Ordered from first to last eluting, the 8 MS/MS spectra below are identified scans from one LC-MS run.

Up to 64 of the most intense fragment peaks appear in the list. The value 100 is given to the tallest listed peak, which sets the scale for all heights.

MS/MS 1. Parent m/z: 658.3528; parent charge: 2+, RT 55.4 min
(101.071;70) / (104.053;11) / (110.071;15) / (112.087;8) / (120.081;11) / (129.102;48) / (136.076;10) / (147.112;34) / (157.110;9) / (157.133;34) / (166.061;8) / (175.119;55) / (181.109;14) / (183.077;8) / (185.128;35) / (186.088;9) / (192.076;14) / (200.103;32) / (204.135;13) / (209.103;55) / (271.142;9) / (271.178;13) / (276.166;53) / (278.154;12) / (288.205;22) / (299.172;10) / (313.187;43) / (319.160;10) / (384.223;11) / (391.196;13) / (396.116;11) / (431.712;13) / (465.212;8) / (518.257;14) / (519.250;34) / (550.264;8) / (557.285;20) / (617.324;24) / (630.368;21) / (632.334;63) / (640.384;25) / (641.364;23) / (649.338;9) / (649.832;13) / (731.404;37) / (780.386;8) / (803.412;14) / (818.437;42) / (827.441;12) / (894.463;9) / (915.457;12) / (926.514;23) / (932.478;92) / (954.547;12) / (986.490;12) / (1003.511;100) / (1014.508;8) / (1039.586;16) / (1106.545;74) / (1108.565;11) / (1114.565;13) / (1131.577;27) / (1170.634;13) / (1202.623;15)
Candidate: IAQANSVLQDTR
Confidence in the match: confident, 99%
Order not shown by the fragments: none
What each peak is:
(101.071;70) = imm. Q / (104.053;11) = ? / (110.071;15) = ? / (112.087;8) = imm. R-NH3 / (120.081;11) = ? / (129.102;48) = ? / (136.076;10) = ? / (147.112;34) = ? / (157.110;9) = y1-H2O / (157.133;34) = a2 / (166.061;8) = ? / (175.119;55) = y1 / (181.109;14) = ? / (183.077;8) = ? / (185.128;35) = b2 / (186.088;9) = int. AN / (192.076;14) = ? / (200.103;32) = int. AQ / (204.135;13) = ? / (209.103;55) = ? / (271.142;9) = int. AQA / (271.178;13) = ? / (276.166;53) = y2 / (278.154;12) = ? / (288.205;22) = ? / (299.172;10) = ? / (313.187;43) = b3 / (319.160;10) = ? / (384.223;11) = b4 / (391.196;13) = y3 / (396.116;11) = ? / (431.712;13) = ? / (465.212;8) = ? / (518.257;14) = ? / (519.250;34) = y4 / (550.264;8) = ? / (557.285;20) = y10-H2O^2 / (617.324;24) = ? / (630.368;21) = ? / (632.334;63) = y5 / (640.384;25) = ? / (641.364;23) = ? / (649.338;9) = prec-H2O^2 / (649.832;13) = prec-NH3^2 / (731.404;37) = y6 / (780.386;8) = ? / (803.412;14) = ? / (818.437;42) = y7 / (827.441;12) = ? / (894.463;9) = ? / (915.457;12) = y8-NH3 / (926.514;23) = ? / (932.478;92) = y8 / (954.547;12) = ? / (986.490;12) = y9-NH3 / (1003.511;100) = y9 / (1014.508;8) = ? / (1039.586;16) = ? / (1106.545;74) = ? / (1108.565;11) = ? / (1114.565;13) = ? / (1131.577;27) = y10 / (1170.634;13) = ? / (1202.623;15) = y11

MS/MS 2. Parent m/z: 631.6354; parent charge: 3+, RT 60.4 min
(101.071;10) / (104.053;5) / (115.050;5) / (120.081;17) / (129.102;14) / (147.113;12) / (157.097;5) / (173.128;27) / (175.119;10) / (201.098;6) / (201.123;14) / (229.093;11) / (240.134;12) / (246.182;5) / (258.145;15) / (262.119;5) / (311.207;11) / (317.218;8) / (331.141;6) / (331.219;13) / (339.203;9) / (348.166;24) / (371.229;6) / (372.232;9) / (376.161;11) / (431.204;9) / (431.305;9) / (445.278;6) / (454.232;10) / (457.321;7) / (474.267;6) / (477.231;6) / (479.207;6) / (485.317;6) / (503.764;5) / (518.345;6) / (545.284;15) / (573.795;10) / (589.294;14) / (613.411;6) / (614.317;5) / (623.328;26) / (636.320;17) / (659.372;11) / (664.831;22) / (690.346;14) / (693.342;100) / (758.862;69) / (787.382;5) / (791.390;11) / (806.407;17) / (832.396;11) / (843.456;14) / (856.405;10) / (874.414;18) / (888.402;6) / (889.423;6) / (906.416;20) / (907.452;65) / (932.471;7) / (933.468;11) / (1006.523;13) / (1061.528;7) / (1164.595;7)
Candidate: KLATEDESIDTTDEIGR
Confidence in the match: probable, 90%
Order not shown by the fragments: K1-E7, E14-G16
What each peak is:
(101.071;10) = ? / (104.053;5) = ? / (115.050;5) = ? / (120.081;17) = ? / (129.102;14) = ? / (147.113;12) = ? / (157.097;5) = ? / (173.128;27) = ? / (175.119;10) = y1 / (201.098;6) = ? / (201.123;14) = ? / (229.093;11) = ? / (240.134;12) = ? / (246.182;5) = ? / (258.145;15) = ? / (262.119;5) = ? / (311.207;11) = ? / (317.218;8) = ? / (331.141;6) = ? / (331.219;13) = ? / (339.203;9) = ? / (348.166;24) = ? / (371.229;6) = ? / (372.232;9) = ? / (376.161;11) = ? / (431.204;9) = ? / (431.305;9) = ? / (445.278;6) = ? / (454.232;10) = ? / (457.321;7) = ? / (474.267;6) = y4 / (477.231;6) = ? / (479.207;6) = ? / (485.317;6) = ? / (503.764;5) = ? / (518.345;6) = ? / (545.284;15) = ? / (573.795;10) = ? / (589.294;14) = y5 / (613.411;6) = ? / (614.317;5) = ? / (623.328;26) = ? / (636.320;17) = ? / (659.372;11) = ? / (664.831;22) = ? / (690.346;14) = y6 / (693.342;100) = ? / (758.862;69) = ? / (787.382;5) = b7 / (791.390;11) = y7 / (806.407;17) = ? / (832.396;11) = ? / (843.456;14) = ? / (856.405;10) = b8-H2O / (874.414;18) = b8 / (888.402;6) = y8-H2O / (889.423;6) = ? / (906.416;20) = y8 / (907.452;65) = ? / (932.471;7) = ? / (933.468;11) = ? / (1006.523;13) = ? / (1061.528;7) = ? / (1164.595;7) = ?
Probably mixed in: VGTVTM[Oxidation]DVAGAVK/2 at m/z 632.34, with y1 147.113, b2 157.097, y2 246.182, b3 258.145, y3 317.218, y5 445.278, y7 659.372, y8 806.407, y9 907.452, y10 1006.523, y12 1164.595

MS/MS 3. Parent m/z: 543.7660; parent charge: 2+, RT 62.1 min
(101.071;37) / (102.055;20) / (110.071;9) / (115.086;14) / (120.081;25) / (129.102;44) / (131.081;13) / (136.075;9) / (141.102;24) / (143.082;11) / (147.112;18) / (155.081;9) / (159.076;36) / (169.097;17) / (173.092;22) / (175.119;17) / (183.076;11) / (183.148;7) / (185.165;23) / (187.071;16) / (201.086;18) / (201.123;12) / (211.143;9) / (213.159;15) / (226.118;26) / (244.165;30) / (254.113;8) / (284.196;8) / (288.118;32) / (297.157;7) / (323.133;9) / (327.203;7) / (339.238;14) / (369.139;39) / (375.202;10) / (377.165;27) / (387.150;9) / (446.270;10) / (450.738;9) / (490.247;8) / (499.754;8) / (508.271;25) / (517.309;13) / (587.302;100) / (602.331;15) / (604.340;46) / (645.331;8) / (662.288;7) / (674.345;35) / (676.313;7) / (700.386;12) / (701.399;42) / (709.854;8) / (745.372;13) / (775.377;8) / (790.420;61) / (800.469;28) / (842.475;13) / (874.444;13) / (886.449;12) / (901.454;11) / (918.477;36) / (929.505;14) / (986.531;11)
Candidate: EAADIPLKDD
Confidence in the match: probable, 90%
Order not shown by the fragments: E1-A2, A3-D4, K8-D10
What each peak is:
(101.071;37) = ? / (102.055;20) = a1 / (110.071;9) = ? / (115.086;14) = ? / (120.081;25) = ? / (129.102;44) = ? / (131.081;13) = ? / (136.075;9) = ? / (141.102;24) = ? / (143.082;11) = ? / (147.112;18) = ? / (155.081;9) = ? / (159.076;36) = ? / (169.097;17) = ? / (173.092;22) = a2 / (175.119;17) = ? / (183.076;11) = b2-H2O / (183.148;7) = ? / (185.165;23) = ? / (187.071;16) = ? / (201.086;18) = b2 / (201.123;12) = ? / (211.143;9) = ? / (213.159;15) = ? / (226.118;26) = ? / (244.165;30) = ? / (254.113;8) = b3-H2O / (284.196;8) = ? / (288.118;32) = ? / (297.157;7) = ? / (323.133;9) = ? / (327.203;7) = ? / (339.238;14) = int. PLK / (369.139;39) = b4-H2O / (375.202;10) = ? / (377.165;27) = y3 / (387.150;9) = b4 / (446.270;10) = ? / (450.738;9) = ? / (490.247;8) = y4 / (499.754;8) = ? / (508.271;25) = ? / (517.309;13) = ? / (587.302;100) = y5 / (602.331;15) = ? / (604.340;46) = ? / (645.331;8) = ? / (662.288;7) = ? / (674.345;35) = ? / (676.313;7) = ? / (700.386;12) = y6 / (701.399;42) = ? / (709.854;8) = ? / (745.372;13) = ? / (775.377;8) = ? / (790.420;61) = ? / (800.469;28) = ? / (842.475;13) = ? / (874.444;13) = ? / (886.449;12) = y8 / (901.454;11) = ? / (918.477;36) = ? / (929.505;14) = ? / (986.531;11) = ?
Probably mixed in: TGEVVQVMPK/2 at m/z 544.29, with y1 147.112, b2 159.076, y2 244.165, b3 288.118, y3 375.202, y5 602.331, y6 701.399, y7 800.469, y8 929.505, y9 986.531

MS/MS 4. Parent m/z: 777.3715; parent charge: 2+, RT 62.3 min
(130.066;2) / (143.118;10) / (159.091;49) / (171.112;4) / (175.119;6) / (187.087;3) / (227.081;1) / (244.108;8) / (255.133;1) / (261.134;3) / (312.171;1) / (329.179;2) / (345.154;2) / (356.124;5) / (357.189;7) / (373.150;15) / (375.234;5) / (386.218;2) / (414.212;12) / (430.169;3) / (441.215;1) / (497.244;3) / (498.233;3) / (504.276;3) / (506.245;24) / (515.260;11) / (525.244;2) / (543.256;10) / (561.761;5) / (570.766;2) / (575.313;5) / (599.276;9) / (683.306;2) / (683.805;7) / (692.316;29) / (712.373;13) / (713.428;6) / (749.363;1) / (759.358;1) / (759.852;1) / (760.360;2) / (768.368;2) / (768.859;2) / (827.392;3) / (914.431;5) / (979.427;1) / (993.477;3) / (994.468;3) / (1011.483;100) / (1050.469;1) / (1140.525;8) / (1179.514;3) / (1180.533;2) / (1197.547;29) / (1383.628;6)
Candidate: GIWGEPSDHAESIR
Confidence in the match: confident, 99%
Order not shown by the fragments: G1-I2, S12-I13
What each peak is:
(130.066;2) = ? / (143.118;10) = a2 / (159.091;49) = imm. W / (171.112;4) = b2 / (175.119;6) = y1 / (187.087;3) = ? / (227.081;1) = ? / (244.108;8) = int. WG / (255.133;1) = ? / (261.134;3) = ? / (312.171;1) = ? / (329.179;2) = ? / (345.154;2) = ? / (356.124;5) = ? / (357.189;7) = b3 / (373.150;15) = int. WGE / (375.234;5) = y3 / (386.218;2) = a4 / (414.212;12) = b4 / (430.169;3) = ? / (441.215;1) = ? / (497.244;3) = y9-H2O^2 / (498.233;3) = ? / (504.276;3) = y4 / (506.245;24) = y9^2 / (515.260;11) = a5 / (525.244;2) = b5-H2O / (543.256;10) = b5 / (561.761;5) = y10-H2O^2 / (570.766;2) = y10^2 / (575.313;5) = y5 / (599.276;9) = y11^2 / (683.306;2) = y12-H2O^2 / (683.805;7) = y12-NH3^2 / (692.316;29) = y12^2 / (712.373;13) = y6 / (713.428;6) = ? / (749.363;1) = ? / (759.358;1) = ? / (759.852;1) = ? / (760.360;2) = ? / (768.368;2) = prec-H2O^2 / (768.859;2) = prec-NH3^2 / (827.392;3) = y7 / (914.431;5) = y8 / (979.427;1) = b9 / (993.477;3) = y9-H2O / (994.468;3) = ? / (1011.483;100) = y9 / (1050.469;1) = b10 / (1140.525;8) = y10 / (1179.514;3) = b11 / (1180.533;2) = ? / (1197.547;29) = y11 / (1383.628;6) = y12

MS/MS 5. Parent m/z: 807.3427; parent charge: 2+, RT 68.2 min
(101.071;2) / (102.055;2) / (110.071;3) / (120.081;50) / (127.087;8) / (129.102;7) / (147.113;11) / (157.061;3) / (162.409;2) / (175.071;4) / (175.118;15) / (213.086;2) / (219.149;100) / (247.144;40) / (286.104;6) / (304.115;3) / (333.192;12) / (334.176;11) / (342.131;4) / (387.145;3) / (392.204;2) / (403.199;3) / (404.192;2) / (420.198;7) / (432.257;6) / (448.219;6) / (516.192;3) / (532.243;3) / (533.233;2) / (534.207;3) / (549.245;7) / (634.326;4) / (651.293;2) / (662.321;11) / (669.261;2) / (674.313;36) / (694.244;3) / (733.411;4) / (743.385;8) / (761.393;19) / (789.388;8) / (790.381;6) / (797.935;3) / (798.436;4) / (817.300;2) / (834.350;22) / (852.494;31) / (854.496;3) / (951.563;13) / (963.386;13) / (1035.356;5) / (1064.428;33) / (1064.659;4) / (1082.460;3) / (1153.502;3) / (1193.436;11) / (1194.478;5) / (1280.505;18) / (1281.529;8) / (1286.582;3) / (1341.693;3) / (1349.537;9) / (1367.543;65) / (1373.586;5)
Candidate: FVSSETEC[Carbamidomethyl]PEDWK
Confidence in the match: confident, 99%
Species: Rhizobium johnstonii; Order not shown by the fragments: F1-V2, S4-E5, P9-E10
What each peak is:
(101.071;2) = ? / (102.055;2) = imm. E / (110.071;3) = ? / (120.081;50) = imm. F / (127.087;8) = ? / (129.102;7) = y1-H2O / (147.113;11) = y1 / (157.061;3) = int. SS-H2O / (162.409;2) = ? / (175.071;4) = int. SS / (175.118;15) = ? / (213.086;2) = ? / (219.149;100) = a2 / (247.144;40) = b2 / (286.104;6) = int. SSE-H2O / (304.115;3) = int. SSE / (333.192;12) = y2 / (334.176;11) = b3 / (342.131;4) = int. PED / (387.145;3) = ? / (392.204;2) = ? / (403.199;3) = b4-H2O / (404.192;2) = ? / (420.198;7) = ? / (432.257;6) = ? / (448.219;6) = y3 / (516.192;3) = ? / (532.243;3) = b5-H2O / (533.233;2) = ? / (534.207;3) = ? / (549.245;7) = ? / (634.326;4) = ? / (651.293;2) = b6 / (662.321;11) = ? / (669.261;2) = ? / (674.313;36) = y5 / (694.244;3) = ? / (733.411;4) = ? / (743.385;8) = ? / (761.393;19) = ? / (789.388;8) = ? / (790.381;6) = ? / (797.935;3) = ? / (798.436;4) = ? / (817.300;2) = ? / (834.350;22) = y6 / (852.494;31) = ? / (854.496;3) = ? / (951.563;13) = ? / (963.386;13) = y7 / (1035.356;5) = ? / (1064.428;33) = y8 / (1064.659;4) = ? / (1082.460;3) = ? / (1153.502;3) = ? / (1193.436;11) = ? / (1194.478;5) = ? / (1280.505;18) = y10 / (1281.529;8) = ? / (1286.582;3) = ? / (1341.693;3) = ? / (1349.537;9) = y11-H2O / (1367.543;65) = y11 / (1373.586;5) = ?

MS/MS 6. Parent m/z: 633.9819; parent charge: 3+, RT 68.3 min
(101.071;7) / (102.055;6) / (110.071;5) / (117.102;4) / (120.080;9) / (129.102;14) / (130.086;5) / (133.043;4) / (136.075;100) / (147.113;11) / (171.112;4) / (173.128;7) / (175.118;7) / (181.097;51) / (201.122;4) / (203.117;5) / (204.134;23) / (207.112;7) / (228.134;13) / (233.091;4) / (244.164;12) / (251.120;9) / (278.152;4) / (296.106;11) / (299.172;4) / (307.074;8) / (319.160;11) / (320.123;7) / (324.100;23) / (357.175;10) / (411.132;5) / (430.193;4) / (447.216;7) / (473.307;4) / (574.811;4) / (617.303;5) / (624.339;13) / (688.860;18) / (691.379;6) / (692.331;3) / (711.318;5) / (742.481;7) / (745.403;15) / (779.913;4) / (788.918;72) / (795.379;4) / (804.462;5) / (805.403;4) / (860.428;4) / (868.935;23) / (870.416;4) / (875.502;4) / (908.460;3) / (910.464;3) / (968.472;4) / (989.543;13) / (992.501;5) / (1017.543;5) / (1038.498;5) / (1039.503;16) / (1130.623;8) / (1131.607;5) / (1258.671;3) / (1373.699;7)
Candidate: YC[Carbamidomethyl]SIEVRPTYAIQDGK
Confidence in the match: confident, 99%
Order not shown by the fragments: P8-I12
What each peak is:
(101.071;7) = imm. Q / (102.055;6) = imm. E / (110.071;5) = ? / (117.102;4) = ? / (120.080;9) = ? / (129.102;14) = y1-H2O / (130.086;5) = y1-NH3 / (133.043;4) = imm. C(cam) / (136.075;100) = imm. Y / (147.113;11) = y1 / (171.112;4) = ? / (173.128;7) = int. SI-CO / (175.118;7) = ? / (181.097;51) = ? / (201.122;4) = int. SI / (203.117;5) = ? / (204.134;23) = y2 / (207.112;7) = ? / (228.134;13) = ? / (233.091;4) = ? / (244.164;12) = ? / (251.120;9) = ? / (278.152;4) = ? / (296.106;11) = a2 / (299.172;4) = ? / (307.074;8) = ? / (319.160;11) = y3 / (320.123;7) = ? / (324.100;23) = b2 / (357.175;10) = int. IQD / (411.132;5) = b3 / (430.193;4) = y4-NH3 / (447.216;7) = y4 / (473.307;4) = ? / (574.811;4) = y10^2 / (617.303;5) = ? / (624.339;13) = y11^2 / (688.860;18) = y12^2 / (691.379;6) = ? / (692.331;3) = ? / (711.318;5) = ? / (742.481;7) = ? / (745.403;15) = y13^2 / (779.913;4) = y14-H2O^2 / (788.918;72) = y14^2 / (795.379;4) = ? / (804.462;5) = ? / (805.403;4) = ? / (860.428;4) = y15-NH3^2 / (868.935;23) = y15^2 / (870.416;4) = ? / (875.502;4) = ? / (908.460;3) = ? / (910.464;3) = ? / (968.472;4) = ? / (989.543;13) = ? / (992.501;5) = y9 / (1017.543;5) = ? / (1038.498;5) = ? / (1039.503;16) = ? / (1130.623;8) = ? / (1131.607;5) = ? / (1258.671;3) = ? / (1373.699;7) = ?
Probably mixed in: FMNAIMLDGKK/2 at m/z 634.33, with y6 691.379, y7 804.462, y8 875.502, y9 989.543

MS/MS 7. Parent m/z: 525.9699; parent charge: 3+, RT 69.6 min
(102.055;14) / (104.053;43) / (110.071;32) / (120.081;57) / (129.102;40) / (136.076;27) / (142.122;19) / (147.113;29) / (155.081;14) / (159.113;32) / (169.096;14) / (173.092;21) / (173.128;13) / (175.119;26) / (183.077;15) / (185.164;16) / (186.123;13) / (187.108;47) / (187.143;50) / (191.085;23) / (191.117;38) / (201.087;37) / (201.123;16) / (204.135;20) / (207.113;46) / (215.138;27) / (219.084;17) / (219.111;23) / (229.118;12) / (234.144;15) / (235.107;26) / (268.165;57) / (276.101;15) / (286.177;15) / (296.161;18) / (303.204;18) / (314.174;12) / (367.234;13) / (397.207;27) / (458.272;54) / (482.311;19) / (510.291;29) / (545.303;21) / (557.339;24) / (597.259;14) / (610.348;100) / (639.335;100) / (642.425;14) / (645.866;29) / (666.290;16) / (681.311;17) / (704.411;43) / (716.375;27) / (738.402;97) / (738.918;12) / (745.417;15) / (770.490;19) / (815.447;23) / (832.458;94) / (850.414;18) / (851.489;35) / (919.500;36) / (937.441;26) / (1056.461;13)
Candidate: VSVAPGTGHQLVAALR
Confidence in the match: probable, 90%
Order not shown by the fragments: P5-H9, L11-L15
What each peak is:
(102.055;14) = ? / (104.053;43) = ? / (110.071;32) = imm. H / (120.081;57) = ? / (129.102;40) = ? / (136.076;27) = ? / (142.122;19) = ? / (147.113;29) = ? / (155.081;14) = ? / (159.113;32) = a2 / (169.096;14) = b2-H2O / (173.092;21) = ? / (173.128;13) = ? / (175.119;26) = y1 / (183.077;15) = ? / (185.164;16) = ? / (186.123;13) = ? / (187.108;47) = b2 / (187.143;50) = ? / (191.085;23) = ? / (191.117;38) = ? / (201.087;37) = ? / (201.123;16) = ? / (204.135;20) = ? / (207.113;46) = ? / (215.138;27) = ? / (219.084;17) = ? / (219.111;23) = ? / (229.118;12) = ? / (234.144;15) = ? / (235.107;26) = ? / (268.165;57) = b3-H2O / (276.101;15) = ? / (286.177;15) = b3 / (296.161;18) = ? / (303.204;18) = ? / (314.174;12) = ? / (367.234;13) = ? / (397.207;27) = ? / (458.272;54) = ? / (482.311;19) = ? / (510.291;29) = ? / (545.303;21) = ? / (557.339;24) = ? / (597.259;14) = ? / (610.348;100) = y12^2 / (639.335;100) = ? / (642.425;14) = y6 / (645.866;29) = y13^2 / (666.290;16) = ? / (681.311;17) = ? / (704.411;43) = ? / (716.375;27) = ? / (738.402;97) = ? / (738.918;12) = y15^2 / (745.417;15) = ? / (770.490;19) = y7 / (815.447;23) = ? / (832.458;94) = ? / (850.414;18) = ? / (851.489;35) = ? / (919.500;36) = ? / (937.441;26) = ? / (1056.461;13) = ?
Probably mixed in: MSGAFVPSVR/2 at m/z 525.77, with b3 276.101, y4 458.272, y5 557.339, y6 704.411, y9 919.500

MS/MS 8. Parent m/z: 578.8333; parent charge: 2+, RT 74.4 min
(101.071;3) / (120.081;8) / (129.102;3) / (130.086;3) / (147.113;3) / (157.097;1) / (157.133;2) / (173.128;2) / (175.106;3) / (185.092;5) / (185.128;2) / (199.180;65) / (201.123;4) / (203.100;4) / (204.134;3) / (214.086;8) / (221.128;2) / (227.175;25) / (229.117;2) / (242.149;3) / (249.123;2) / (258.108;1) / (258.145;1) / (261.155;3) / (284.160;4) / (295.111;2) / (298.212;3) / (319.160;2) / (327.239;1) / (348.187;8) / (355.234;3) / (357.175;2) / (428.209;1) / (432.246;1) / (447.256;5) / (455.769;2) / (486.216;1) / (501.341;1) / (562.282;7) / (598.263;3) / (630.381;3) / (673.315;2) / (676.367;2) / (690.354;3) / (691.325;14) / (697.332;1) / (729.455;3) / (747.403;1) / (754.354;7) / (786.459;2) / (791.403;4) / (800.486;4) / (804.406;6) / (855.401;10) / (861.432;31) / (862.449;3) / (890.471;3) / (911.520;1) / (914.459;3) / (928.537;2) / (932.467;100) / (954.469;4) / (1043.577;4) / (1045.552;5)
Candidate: IDQAVELLQK
Confidence in the match: probable, 90%
Order not shown by the fragments: L7-Q9
What each peak is:
(101.071;3) = imm. Q / (120.081;8) = ? / (129.102;3) = y1-H2O / (130.086;3) = y1-NH3 / (147.113;3) = y1 / (157.097;1) = ? / (157.133;2) = ? / (173.128;2) = ? / (175.106;3) = ? / (185.092;5) = ? / (185.128;2) = ? / (199.180;65) = ? / (201.123;4) = a2 / (203.100;4) = ? / (204.134;3) = ? / (214.086;8) = ? / (221.128;2) = ? / (227.175;25) = ? / (229.117;2) = b2 / (242.149;3) = ? / (249.123;2) = ? / (258.108;1) = ? / (258.145;1) = y2-NH3 / (261.155;3) = ? / (284.160;4) = ? / (295.111;2) = ? / (298.212;3) = ? / (319.160;2) = ? / (327.239;1) = ? / (348.187;8) = ? / (355.234;3) = ? / (357.175;2) = b3 / (428.209;1) = b4 / (432.246;1) = ? / (447.256;5) = ? / (455.769;2) = y8-H2O^2 / (486.216;1) = ? / (501.341;1) = y4 / (562.282;7) = ? / (598.263;3) = ? / (630.381;3) = y5 / (673.315;2) = ? / (676.367;2) = ? / (690.354;3) = ? / (691.325;14) = ? / (697.332;1) = ? / (729.455;3) = y6 / (747.403;1) = ? / (754.354;7) = ? / (786.459;2) = ? / (791.403;4) = ? / (800.486;4) = y7 / (804.406;6) = ? / (855.401;10) = ? / (861.432;31) = ? / (862.449;3) = ? / (890.471;3) = ? / (911.520;1) = y8-NH3 / (914.459;3) = ? / (928.537;2) = y8 / (932.467;100) = ? / (954.469;4) = ? / (1043.577;4) = y9 / (1045.552;5) = ?
Probably mixed in: LIAGLEDVSGGK/2 at m/z 579.82, with y2 204.134, b2 227.175, y3 261.155, b3 298.212, y4 348.187, b4 355.234, y5 447.256, y6 562.282, y7 691.325, y8 804.406, y9 861.432, y10 932.467, y11 1045.552

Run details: The digest was prepared with trypsin. Fragment spectra were generated by HCD and measured on Orbitrap Exploris 480.